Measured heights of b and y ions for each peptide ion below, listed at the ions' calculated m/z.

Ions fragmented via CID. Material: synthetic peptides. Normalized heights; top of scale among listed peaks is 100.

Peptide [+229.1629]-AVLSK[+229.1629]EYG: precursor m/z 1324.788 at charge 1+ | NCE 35
400.28 4% = b2
513.36 8% = b3
600.39 4% = b4
725.40 10% = y4
812.44 21% = y5
925.52 22% = y6
957.65 33% = b5
1024.59 22% = y7
1086.69 100% = b6
1249.76 59% = b7

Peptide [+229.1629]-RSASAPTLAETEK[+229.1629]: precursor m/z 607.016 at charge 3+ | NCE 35
303.69 1% = y3^2+
316.19 1% = b4^2+
351.71 3% = b5^2+
376.28 40% = y1
400.23 2% = b6^2+
450.76 18% = b7^2+
460.27 1% = y6^2+
473.30 1% = b2
505.32 33% = y2
507.30 70% = b8^2+
510.79 2% = y7^2+
542.82 100% = b9^2+
544.34 11% = b3
559.32 6% = y8^2+
594.84 10% = y9^2+
631.37 1% = b4
657.86 35% = b11^2+
702.41 12% = b5
717.39 10% = y12^2+
722.39 25% = b12^2+
735.41 35% = y4
806.45 30% = y5
900.51 7% = b7
919.53 4% = y6
1013.59 5% = b8
1084.63 4% = b9
1213.67 1% = b10

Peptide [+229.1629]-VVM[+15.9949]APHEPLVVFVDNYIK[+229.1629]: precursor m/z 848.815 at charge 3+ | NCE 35
329.24 6% = b1
376.28 44% = y1
428.31 4% = b2
441.25 20% = y5^2+
489.36 44% = y2
490.78 10% = y6^2+
505.27 73% = b7^2+
553.80 16% = b8^2+
564.32 4% = y7^2+
575.34 8% = b3
610.34 61% = b9^2+
613.85 6% = y8^2+
646.38 28% = b4
652.42 21% = y3
659.87 76% = b10^2+
663.39 3% = y9^2+
709.41 82% = b11^2+
719.93 2% = y10^2+
743.43 4% = b5
766.47 39% = y4
768.46 24% = y11^2+
782.94 100% = b12^2+
832.48 46% = b13^2+
880.49 14% = b6
881.49 66% = y5
889.99 50% = b14^2+
901.51 2% = y13^2+
947.01 48% = b15^2+
950.03 5% = y14^2+
980.56 44% = y6
985.55 2% = y15^2+
1009.53 41% = b7
1028.54 81% = b16^2+
1059.07 3% = y16^2+
1085.08 56% = b17^2+
1106.59 2% = b8
1108.60 3% = y17^2+
1127.63 62% = y7
1219.67 2% = b9
1226.70 34% = y8
1318.74 3% = b10
1325.77 9% = y9
1417.81 3% = b11
1438.85 2% = y10
1535.90 21% = y11
1664.95 1% = y12

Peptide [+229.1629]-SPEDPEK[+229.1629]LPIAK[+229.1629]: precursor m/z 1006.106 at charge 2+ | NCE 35
317.20 6% = b1
376.28 7% = y1
447.31 8% = y2
543.30 8% = b3
560.40 2% = y3
564.40 4% = y6^2+
621.34 2% = b7^2+
628.92 3% = y7^2+
657.45 38% = y4
658.32 100% = b4
677.88 68% = b8^2+
726.41 4% = b9^2+
734.96 6% = y9^2+
770.53 9% = y5
782.95 5% = b10^2+
818.47 6% = b11^2+
848.01 35% = y11^2+
884.42 4% = b6
1127.79 7% = y6
1241.68 6% = b7
1353.89 94% = y8
1354.76 57% = b8
1451.81 2% = b9
1468.91 7% = y9
1564.90 2% = b10
1635.94 4% = b11
1695.01 6% = y11

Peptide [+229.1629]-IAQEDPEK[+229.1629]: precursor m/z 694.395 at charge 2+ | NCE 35
343.25 7% = b1
376.28 13% = y1
414.29 5% = b2
505.32 1% = y2
542.35 5% = b3
602.37 100% = y3
671.39 12% = b4
717.40 3% = y4
786.42 89% = b5
846.44 3% = y5
974.50 2% = y6
1012.51 6% = b7
1045.54 9% = y7

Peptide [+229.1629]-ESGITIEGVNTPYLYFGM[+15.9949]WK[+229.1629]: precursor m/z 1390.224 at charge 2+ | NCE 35
446.24 6% = b2
503.27 21% = b3
562.36 19% = y2
616.35 33% = b4
709.39 2% = y3
717.40 39% = b5
766.41 11% = y4
830.48 48% = b6
832.92 2% = y11^2+
913.48 20% = y5
959.52 100% = b7
1016.55 44% = b8
1032.03 1% = y15^2+
1076.54 31% = y6
1115.61 79% = b9
1167.61 1% = y18^2+
1189.63 12% = y7
1211.12 4% = y19^2+
1229.66 55% = b10
1330.71 84% = b11
1352.69 8% = y8
1449.74 72% = y9
1550.79 24% = y10
1590.82 20% = b13
1664.83 48% = y11
1703.91 28% = b14
1763.90 6% = y12
1820.92 42% = y13
1866.97 22% = b15
1949.97 21% = y14

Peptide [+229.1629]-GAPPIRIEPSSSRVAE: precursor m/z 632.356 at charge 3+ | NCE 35
219.10 2% = y2
287.19 6% = b1
358.23 26% = b2
411.26 27% = b6^2+
416.71 4% = y8^2+
455.28 7% = b3
467.81 7% = b7^2+
474.27 1% = y4
532.33 100% = b8^2+
561.30 3% = y5
580.85 2% = b9^2+
615.83 6% = y11^2+
624.37 3% = b10^2+
648.33 4% = y6
665.42 10% = b5
667.89 12% = b11^2+
711.40 9% = b12^2+
720.89 2% = y13^2+
735.36 5% = y7
769.42 31% = y14^2+
789.45 3% = b13^2+
804.94 24% = y15^2+
821.52 1% = b6
832.42 91% = y8
961.46 8% = y9
1074.54 13% = y10